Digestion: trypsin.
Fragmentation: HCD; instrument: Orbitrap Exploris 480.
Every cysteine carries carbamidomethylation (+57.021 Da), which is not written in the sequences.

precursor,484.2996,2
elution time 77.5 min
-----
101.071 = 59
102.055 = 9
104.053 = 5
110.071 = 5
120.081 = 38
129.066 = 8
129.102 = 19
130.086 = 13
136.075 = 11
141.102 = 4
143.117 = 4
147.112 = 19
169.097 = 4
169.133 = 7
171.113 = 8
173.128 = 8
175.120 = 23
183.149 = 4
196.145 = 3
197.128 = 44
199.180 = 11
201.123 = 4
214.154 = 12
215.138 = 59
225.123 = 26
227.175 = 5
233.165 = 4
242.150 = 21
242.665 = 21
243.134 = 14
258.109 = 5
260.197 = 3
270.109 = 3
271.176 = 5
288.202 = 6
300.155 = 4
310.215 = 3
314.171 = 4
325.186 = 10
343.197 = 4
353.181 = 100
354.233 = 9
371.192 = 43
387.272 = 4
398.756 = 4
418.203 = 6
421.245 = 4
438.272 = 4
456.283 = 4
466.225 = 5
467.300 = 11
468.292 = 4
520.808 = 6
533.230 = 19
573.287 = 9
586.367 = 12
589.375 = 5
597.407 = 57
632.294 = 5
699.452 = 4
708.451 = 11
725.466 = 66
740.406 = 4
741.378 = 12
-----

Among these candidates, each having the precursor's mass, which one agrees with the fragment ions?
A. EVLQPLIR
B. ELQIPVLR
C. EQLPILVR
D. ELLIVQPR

Answer B: ELQIPVLR.

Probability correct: 99%
Assigned peaks:
mz,ion
175.120,y1
288.202,y2
387.272,y3
242.665,y4++
597.407,y5
725.466,y6
243.134,b2
371.192,b3
271.176,y2-NH3
467.300,y4-NH3
225.123,b2-H2O
353.181,b3-H2O
102.055,a1
215.138,a2
343.197,a3
169.133,PV-CO internal
197.128,PV internal
214.154,LQ-CO internal
242.150,LQ internal
310.215,IPV internal
438.272,QIPV internal
101.071,immonium Q